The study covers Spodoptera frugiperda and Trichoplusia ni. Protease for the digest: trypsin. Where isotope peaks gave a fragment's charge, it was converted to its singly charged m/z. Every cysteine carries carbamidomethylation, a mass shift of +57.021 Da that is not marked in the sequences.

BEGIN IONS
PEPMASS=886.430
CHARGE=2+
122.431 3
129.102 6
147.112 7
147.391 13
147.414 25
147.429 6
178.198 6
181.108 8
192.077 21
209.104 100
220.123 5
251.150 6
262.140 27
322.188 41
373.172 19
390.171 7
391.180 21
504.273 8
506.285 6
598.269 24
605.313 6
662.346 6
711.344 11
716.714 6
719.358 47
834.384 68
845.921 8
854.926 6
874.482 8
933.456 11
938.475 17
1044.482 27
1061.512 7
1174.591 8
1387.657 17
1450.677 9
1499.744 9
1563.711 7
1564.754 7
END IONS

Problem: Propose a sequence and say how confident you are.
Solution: AHIM(ox)EIQVN(deam)GGTIEDK
Confidence: 0.99
Other possibilities: none in contention

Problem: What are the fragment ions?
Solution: {"147.112": "y1", "262.140": "y2", "391.180": "y3", "504.273": "y4", "605.313": "y5", "662.346": "y6", "719.358": "y7", "834.384": "y8", "933.456": "y9", "1061.512": "y10", "1174.591": "y11", "1450.677": "y13", "209.104": "b2", "322.188": "b3", "598.269": "b5", "711.344": "b6", "938.475": "b8", "129.102": "y1-H2O", "373.172": "y3-H2O", "1044.482": "y10-NH3", "874.482": "b8-CH4SO", "181.108": "a2", "251.150": "int HI", "390.171": "int IM(ox)E"}

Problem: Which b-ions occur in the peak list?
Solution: b2, b3, b5, b6 and b8.

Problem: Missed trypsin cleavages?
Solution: Missed sites: 0.

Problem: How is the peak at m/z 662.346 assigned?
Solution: The ion at m/z 662.346 is y6, corresponding to the last 6 residues (GTIEDK), charge 1+.